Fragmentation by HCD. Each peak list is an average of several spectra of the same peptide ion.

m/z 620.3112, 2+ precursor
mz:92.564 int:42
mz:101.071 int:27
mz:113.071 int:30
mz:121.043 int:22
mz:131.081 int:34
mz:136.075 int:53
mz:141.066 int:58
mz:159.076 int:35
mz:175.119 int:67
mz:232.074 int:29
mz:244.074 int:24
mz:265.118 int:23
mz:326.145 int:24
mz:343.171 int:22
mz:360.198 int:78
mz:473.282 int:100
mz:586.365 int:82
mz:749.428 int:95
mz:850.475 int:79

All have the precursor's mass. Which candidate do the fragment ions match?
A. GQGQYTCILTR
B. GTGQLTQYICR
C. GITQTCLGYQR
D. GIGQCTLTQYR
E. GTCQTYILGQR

E fits best.

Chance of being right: 99%
Annotation: 101.071: imm Q | 131.081: a2 | 136.075: imm Y | 141.066: b2-H2O | 159.076: b2 | 175.119: y1 | 232.074: int CQ | 244.074: b3-H2O | 265.118: int TY | 343.171: y3-NH3 | 360.198: y3 | 473.282: y4 | 586.365: y5 | 749.428: y6 | 850.475: y7